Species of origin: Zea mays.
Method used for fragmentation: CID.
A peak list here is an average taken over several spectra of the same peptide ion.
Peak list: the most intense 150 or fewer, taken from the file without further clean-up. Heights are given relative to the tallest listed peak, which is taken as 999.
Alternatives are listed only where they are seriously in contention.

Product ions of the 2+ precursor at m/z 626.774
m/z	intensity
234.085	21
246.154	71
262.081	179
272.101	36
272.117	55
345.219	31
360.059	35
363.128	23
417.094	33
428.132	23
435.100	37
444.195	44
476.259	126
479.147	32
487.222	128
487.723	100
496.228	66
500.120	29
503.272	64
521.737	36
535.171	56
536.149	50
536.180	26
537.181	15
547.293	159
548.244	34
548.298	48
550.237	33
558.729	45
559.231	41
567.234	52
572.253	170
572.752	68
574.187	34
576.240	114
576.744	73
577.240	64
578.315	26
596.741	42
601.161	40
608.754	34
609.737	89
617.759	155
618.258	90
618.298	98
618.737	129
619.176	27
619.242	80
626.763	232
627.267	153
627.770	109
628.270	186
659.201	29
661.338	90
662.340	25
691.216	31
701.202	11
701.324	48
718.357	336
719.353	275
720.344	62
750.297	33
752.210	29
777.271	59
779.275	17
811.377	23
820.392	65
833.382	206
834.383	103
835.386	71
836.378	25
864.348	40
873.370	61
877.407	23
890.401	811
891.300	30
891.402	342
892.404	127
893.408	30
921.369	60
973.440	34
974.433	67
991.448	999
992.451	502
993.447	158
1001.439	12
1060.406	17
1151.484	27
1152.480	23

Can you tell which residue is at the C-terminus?
Arginine, written R.

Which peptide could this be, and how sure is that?
TC[+57.0215]TGDGNAMVAR - 99%

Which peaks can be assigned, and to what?
991.448 y10, 890.401 y9, 992.451 y10 iso1, 891.402 y9 iso1, 718.357 y7, 719.353 y7 iso1, 626.763 precursor++, 833.382 y8, 262.081 b2, 547.293 y5, 993.447 y10 iso2, 617.759 precursor-H2O++, 627.267 precursor++ iso1, 487.222 y10-H2O++, 892.404 y9 iso2, 476.259 y4, 576.240 y11++, 627.770 precursor++ iso2, 834.383 y8 iso1, 487.723 y10-H2O++ iso1, 618.258 precursor-H2O++ iso1, 661.338 y6, 576.744 y11++ iso1, 246.154 y2, 835.386 y8 iso2, 496.228 y10++, 577.240 y11++ iso2, 720.344 y7 iso2, 873.370 y9-NH3, 777.271 b8, 535.171 b5, 567.234 y11-H2O++, 548.298 y5 iso1, 701.324 y7-NH3, 574.187 b6-H2O, 973.440 y10-H2O, 345.219 y3, 893.408 y9 iso3, 1151.484 y11, 536.180 b5 iso1, 662.340 y6 iso1, 836.378 y8 iso3, 363.128 b3, 1152.480 y11 iso1, 234.085 a2, 1060.406 b11-H2O, 537.181 b5 iso2

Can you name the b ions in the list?
b2, b3, b5 and b8.

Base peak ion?
At m/z 991.448: y10, corresponding to the last 10 residues (TGDGNAMVAR), charge 1+.